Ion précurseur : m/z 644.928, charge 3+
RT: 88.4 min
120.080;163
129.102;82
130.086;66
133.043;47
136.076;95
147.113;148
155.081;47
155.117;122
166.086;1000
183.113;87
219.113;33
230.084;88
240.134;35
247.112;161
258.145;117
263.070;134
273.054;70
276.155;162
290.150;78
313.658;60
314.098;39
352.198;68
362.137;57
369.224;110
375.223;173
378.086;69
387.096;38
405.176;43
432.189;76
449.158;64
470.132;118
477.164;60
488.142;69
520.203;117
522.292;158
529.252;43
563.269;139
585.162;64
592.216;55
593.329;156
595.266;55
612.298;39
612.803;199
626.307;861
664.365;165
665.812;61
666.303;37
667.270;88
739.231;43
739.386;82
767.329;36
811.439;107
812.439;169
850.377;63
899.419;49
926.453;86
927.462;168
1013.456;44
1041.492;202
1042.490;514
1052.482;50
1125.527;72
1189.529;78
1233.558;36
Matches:
1) C(pyrocam)ENTDPGYNC(cam)LPC(cam)PPR | likely, 75%
Measured neutral mass: 1931.762 Da
Peak annotations:
369.224 → y3
529.252 → y4
626.307 → y5
313.658 → y5(2+)
739.386 → y6
899.419 → y7
1013.456 → y8
1233.558 → y10
665.812 → y11(2+)
273.054 → b2
387.096 → b3
488.142 → b4
352.198 → y3-17
470.132 → b4-18
585.162 → b5-18
739.231 → b7-18
432.189 → int(PGYN)
592.216 → int(PGYNC(cam))
133.043 → C(cam) immonium
136.076 → Y immonium

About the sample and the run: Taxon: Homo sapiens. Recorded for this sample: material: L-PRF conditioned medium; extract: conditioned medium, 3 kDa ultrafiltration. The peptides come from proteins digested with trypsin. Peptides were fragmented with HCD and the spectra were recorded on LTQ Orbitrap Elite.